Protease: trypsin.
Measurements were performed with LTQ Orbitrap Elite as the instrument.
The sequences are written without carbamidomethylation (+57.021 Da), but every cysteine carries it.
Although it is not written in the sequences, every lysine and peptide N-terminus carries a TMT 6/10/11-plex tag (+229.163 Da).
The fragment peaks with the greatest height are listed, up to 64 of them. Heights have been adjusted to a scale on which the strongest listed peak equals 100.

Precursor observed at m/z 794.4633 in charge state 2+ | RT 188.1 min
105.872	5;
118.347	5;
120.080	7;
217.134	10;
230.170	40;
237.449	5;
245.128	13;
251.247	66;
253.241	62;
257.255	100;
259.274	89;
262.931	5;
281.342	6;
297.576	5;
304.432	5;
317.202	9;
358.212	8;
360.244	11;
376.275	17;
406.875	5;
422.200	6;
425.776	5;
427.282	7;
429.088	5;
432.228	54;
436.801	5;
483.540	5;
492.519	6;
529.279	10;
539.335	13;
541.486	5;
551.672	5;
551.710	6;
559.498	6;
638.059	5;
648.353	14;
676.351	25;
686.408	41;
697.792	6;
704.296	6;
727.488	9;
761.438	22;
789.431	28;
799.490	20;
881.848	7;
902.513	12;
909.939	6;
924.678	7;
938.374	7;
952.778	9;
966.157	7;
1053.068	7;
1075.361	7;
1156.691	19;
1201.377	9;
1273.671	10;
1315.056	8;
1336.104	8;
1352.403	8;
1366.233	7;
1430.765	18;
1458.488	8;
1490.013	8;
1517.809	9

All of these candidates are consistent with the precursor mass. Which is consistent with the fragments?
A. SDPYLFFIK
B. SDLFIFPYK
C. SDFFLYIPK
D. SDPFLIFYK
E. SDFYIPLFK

Choice D (SDPFLIFYK). Matched fragment ions of the b and y series: 5 for A, 5 for B, 4 for C, 11 for D and 4 for E.

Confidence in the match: very high, 99%
Annotated peaks:
120.080,imm. F
230.170,cleaved tag
317.202,b1
358.212,internal PFL
376.275,y1
432.228,b2
529.279,b3
539.335,y2
648.353,a4
676.351,b4
686.408,y3
761.438,a5
789.431,b5
799.490,y4
902.513,b6
1156.691,y7